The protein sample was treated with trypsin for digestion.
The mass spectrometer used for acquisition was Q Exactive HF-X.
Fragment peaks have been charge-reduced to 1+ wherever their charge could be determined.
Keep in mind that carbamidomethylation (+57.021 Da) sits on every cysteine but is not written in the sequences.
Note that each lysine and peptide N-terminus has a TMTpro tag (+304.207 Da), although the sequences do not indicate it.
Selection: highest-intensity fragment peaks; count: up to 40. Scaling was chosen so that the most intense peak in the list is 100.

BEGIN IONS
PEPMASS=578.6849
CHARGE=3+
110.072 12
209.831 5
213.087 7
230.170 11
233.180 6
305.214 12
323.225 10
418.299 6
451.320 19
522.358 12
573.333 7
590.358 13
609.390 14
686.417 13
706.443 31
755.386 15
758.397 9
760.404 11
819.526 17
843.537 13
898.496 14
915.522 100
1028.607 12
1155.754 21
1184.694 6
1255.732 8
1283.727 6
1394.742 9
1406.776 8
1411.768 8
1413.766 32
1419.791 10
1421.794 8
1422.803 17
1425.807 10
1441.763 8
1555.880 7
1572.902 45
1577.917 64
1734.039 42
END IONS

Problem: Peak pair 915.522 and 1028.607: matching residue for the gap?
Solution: A gap of 113.085 fits leucine or isoleucine (L/I), residue mass 113.084.

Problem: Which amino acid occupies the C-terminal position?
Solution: That is lysine (K).

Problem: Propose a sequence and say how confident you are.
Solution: {"ERLPDLPSAK": "99%"}

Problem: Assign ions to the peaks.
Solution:
  915.522 b5
  1734.039 parent
  706.443 y4
  451.320 y1
  819.526 y5
  898.496 b5-NH3
  609.390 y3
  686.417 b3-NH3
  590.358 b2
  522.358 y2
  305.214 intact tag
  1028.607 b6
  1255.732 a9
  573.333 b2-NH3
  1283.727 b9

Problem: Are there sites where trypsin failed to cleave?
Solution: It contains 1, located after R2.